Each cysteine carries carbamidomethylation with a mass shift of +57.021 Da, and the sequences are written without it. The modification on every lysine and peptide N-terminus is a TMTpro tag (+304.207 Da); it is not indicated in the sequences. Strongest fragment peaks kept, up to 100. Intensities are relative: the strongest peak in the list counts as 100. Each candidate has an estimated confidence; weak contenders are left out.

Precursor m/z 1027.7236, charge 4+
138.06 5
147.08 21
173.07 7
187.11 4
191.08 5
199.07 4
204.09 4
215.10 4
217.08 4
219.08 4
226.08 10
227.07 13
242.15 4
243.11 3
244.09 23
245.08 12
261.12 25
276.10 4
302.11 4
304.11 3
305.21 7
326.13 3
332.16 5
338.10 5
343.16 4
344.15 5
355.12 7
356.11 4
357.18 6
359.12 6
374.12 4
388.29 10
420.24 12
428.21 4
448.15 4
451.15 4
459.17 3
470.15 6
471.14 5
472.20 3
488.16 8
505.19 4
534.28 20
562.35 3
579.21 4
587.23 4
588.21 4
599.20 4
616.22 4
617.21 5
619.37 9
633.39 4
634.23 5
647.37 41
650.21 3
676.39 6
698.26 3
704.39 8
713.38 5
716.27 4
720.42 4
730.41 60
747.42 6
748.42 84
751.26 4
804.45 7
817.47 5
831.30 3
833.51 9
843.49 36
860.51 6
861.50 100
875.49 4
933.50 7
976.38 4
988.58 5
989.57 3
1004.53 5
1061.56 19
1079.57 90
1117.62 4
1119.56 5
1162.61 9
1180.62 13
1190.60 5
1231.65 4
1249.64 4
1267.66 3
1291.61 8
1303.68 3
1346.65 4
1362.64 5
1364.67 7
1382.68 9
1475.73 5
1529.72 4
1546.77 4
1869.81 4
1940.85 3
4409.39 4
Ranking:
  DNLTLW[Dioxidation]TSDM[Oxidation]QGDGEEQNKEALQDVEDENQ [90%]
Molecular formula: C156[13C]14H265N41[15N]4O70S; Bond coverage: 15 of 29; From protein: 14-3-3 protein epsilon (Ywhae, P62260); Position in protein: 226-255; Protein's organism: Rattus norvegicus; Neutral mass: 4106.865 Da; Residues whose order the peaks leave open: Q11-L22, Q23-V25, D27-E28
Peak assignments: 147.08: y1; 261.12: y2; 505.19: y4; 634.23: y5; 976.38: y8; 420.24: b1; 534.28: b2; 647.37: b3; 748.42: b4; 861.50: b5; 1079.57: b6; 1180.62: b7; 1267.66: b8; 1382.68: b9; 1529.72: b10; 243.11: y2-H2O; 244.09: y2-NH3; 488.16: y4-NH3; 616.22: y5-H2O; 617.21: y5-NH3; 716.27: y6-NH3; 831.30: y7-NH3; 730.41: b4-H2O; 843.49: b5-H2O; 1061.56: b6-H2O; 1162.61: b7-H2O; 1249.64: b8-H2O; 1364.67: b9-H2O; 1869.81: b14-NH3; 619.37: a3; 720.42: a4; 833.51: a5; 187.11: internal-DV-CO; 215.10: internal-DV; 217.08: internal-ED-CO; 227.07: internal-ED-H2O; 242.15: internal-LQ; 245.08: internal-ED; 276.10: internal-M[Oxidation]Q; 304.11: internal-TSD; 326.13: internal-DVE-H2O; 332.16: internal-LW[Dioxidation]; 343.16: internal-QDV; 344.15: internal-DVE; 356.11: internal-EDE-H2O; 357.18: internal-LQD; 359.12: internal-DEN; 374.12: internal-EDE; 428.21: internal-ALQD; 448.15: internal-DM[Oxidation]QG; 451.15: internal-TSDM[Oxidation]; 459.17: internal-DVED; 472.20: internal-QDVE; 562.35: internal-KE; 633.39: internal-KEA; 676.39: internal-NKE; 804.45: internal-EQNK; 305.21: tag ion

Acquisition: Sample organism: Rattus norvegicus. Conditions of this sample: material: hippocampus; time: aged (70 weeks old at start); tmt mix: ethanol gavage and water gavage rats; fraction: 8. The digest was prepared with trypsin. The peptides were measured on Q Exactive HF.